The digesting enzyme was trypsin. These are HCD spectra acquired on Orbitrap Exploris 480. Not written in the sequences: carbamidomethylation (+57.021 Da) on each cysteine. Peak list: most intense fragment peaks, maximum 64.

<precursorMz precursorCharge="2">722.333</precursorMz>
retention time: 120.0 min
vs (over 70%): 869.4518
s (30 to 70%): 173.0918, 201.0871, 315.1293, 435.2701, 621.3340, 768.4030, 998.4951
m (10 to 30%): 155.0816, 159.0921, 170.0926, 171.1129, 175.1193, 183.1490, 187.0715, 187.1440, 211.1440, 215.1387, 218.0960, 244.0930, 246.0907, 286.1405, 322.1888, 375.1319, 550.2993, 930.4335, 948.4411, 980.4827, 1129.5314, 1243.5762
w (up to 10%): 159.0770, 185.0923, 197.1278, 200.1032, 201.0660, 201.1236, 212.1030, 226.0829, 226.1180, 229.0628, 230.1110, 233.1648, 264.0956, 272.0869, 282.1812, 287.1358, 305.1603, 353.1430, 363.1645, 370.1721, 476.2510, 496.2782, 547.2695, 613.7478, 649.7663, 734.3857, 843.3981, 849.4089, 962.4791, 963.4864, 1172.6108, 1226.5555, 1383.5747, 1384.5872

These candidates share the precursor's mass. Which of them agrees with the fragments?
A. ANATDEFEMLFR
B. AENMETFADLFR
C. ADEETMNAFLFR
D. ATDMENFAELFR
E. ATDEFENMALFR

Candidate B. The b and y ions that match come to 3 for A, 12 for B, 4 for C, 4 for D and 4 for E.

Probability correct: 99%
Peak labels:
- 869.4518: y7
- 998.4951: y8
- 315.1293: b3
- 201.0871: b2
- 435.2701: y3
- 173.0918: a2
- 768.4030: y6
- 621.3340: y5
- 175.1193: y1
- 244.0930: int EN
- 1129.5314: y9
- 1243.5762: y10
- 980.4827: y8-18
- 218.0960: int NM-28
- 375.1319: int ENM
- 246.0907: int NM
- 550.2993: y4
- 187.0715: int AD
- 322.1888: y2
- 1226.5555: y10-17
- 159.0770: int AD-28
- 226.0829: int EN-18
- 305.1603: y2-17
- 287.1358: a3